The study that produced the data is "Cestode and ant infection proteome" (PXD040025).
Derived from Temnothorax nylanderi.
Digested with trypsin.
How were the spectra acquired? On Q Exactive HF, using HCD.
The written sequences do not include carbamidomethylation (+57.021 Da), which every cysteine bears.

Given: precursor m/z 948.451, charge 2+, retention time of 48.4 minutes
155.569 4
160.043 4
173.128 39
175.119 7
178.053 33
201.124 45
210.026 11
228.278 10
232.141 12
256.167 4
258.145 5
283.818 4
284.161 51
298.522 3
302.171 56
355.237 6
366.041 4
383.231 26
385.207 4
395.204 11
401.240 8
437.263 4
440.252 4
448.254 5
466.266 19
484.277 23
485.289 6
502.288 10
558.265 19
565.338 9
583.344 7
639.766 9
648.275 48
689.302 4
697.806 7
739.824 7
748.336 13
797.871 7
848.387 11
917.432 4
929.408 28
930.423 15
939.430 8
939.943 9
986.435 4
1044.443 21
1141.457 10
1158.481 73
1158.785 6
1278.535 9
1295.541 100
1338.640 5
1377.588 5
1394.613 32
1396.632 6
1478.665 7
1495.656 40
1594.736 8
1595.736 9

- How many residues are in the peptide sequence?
  16 residues in total.

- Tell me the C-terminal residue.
  Arginine, i.e. R.

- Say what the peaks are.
  175.119 [y1] | 232.141 [y2] | 395.204 [y3] | 558.265 [y4] | 929.408 [y7] | 1044.443 [y8] | 1158.481 [y9] | 1295.541 [y10] | 648.275 [y10 2+] | 1394.613 [y11] | 697.806 [y11 2+] | 1495.656 [y12] | 748.336 [y12 2+] | 1594.736 [y13] | 797.871 [y13 2+] | 848.387 [y14 2+] | 201.124 [b2] | 302.171 [b3] | 401.240 [b4] | 502.288 [b5] | 1338.640 [b12] | 1141.457 [y9-NH3] | 639.766 [y10-NH3 2+] | 1377.588 [y11-NH3] | 689.302 [y11-NH3 2+] | 739.824 [y12-NH3 2+] | 284.161 [b3-H2O] | 383.231 [b4-H2O] | 484.277 [b5-H2O] | 583.344 [b6-H2O] | 173.128 [a2] | 939.943 [parent-NH3 2+] | 1595.736 [y13 iso1]

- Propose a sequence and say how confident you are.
  SLTVTVHNDNQEYYGR [firm]

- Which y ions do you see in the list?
  y1, y2, y3, y4, y7, y8, y9, y10, y11, y12, y13 and y14.

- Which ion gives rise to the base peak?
  The annotation at m/z 1295.541 is y10, which stands for the last 10 residues (HNDNQEYYGR), charge 1+.